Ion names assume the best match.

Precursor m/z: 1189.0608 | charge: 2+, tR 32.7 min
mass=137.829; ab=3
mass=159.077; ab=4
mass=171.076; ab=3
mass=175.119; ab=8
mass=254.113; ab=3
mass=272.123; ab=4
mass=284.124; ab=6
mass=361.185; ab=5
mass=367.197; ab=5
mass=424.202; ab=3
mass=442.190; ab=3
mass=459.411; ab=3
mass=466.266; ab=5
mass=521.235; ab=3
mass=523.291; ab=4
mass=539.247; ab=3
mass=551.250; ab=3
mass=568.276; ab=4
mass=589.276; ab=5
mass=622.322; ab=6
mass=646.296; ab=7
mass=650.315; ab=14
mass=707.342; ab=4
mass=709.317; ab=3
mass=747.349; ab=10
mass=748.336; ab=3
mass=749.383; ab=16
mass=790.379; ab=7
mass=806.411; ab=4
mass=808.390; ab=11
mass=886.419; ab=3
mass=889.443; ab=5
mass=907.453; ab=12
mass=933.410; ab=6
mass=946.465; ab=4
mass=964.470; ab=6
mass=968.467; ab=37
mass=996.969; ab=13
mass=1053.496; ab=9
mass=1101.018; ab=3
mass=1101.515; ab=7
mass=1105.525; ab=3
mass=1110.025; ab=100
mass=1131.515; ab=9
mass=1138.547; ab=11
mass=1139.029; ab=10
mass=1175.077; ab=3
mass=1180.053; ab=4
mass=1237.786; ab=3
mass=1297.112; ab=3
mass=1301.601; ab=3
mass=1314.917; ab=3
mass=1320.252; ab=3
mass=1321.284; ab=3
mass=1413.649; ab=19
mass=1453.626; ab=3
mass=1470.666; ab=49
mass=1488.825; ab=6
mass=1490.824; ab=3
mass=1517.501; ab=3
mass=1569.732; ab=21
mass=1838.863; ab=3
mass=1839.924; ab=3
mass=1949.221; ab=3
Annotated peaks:
y1 +R: 175.12
y3 +GE: 361.19
y5 +PM: 589.28
y6 +G: 646.30
y7 +T: 747.35
y9 +GE: 933.41
y11 +PT: 1131.52
y14 +PQG: 1413.65
y15 +G: 1470.67
y16 +V: 1569.73
y19 +P(ox)GV: 1838.86
y20^2 +P: 968.47
y21^2 +G: 996.97
y22^2 +P(ox): 1053.50
y23^2 +P(ox): 1110.03
y24^2 +G: 1138.55
b2 +TG: 159.08
b3 +P(ox): 272.12
b5 +P(ox)G: 442.19
b6 +P: 539.25
b8 +P(ox)G: 709.32
b9 +V: 808.39
b10 +V: 907.45
b11 +G: 964.47
y15-17: 1453.63
y23-18^2: 1101.02
y23-17^2: 1101.52
b3-18: 254.11
b6-18: 521.24
b9-18: 790.38
b10-18: 889.44
b11-18: 946.47
p-18^2: 1180.05
int(GP(ox)): 171.08
int(GP(ox)P(ox)): 284.12
int(PP(ox)GV): 367.20
int(PP(ox)GVV): 466.27
int(PP(ox)GVVG): 523.29
int(P(ox)P(ox)GPP(ox)G): 551.25
Leading candidate: TGP(ox)P(ox)GPP(ox)GVVGPQGPTGETGPMGER
Est. probability: 0.75
Not ruled out: something unlisted (confidence 0.25)
Measured neutral mass: 2376.107 Da

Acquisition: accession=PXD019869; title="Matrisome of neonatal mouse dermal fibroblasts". Derived from Mus musculus. The protease here was trypsin. For these measurements the instrument was LTQ Orbitrap Velos.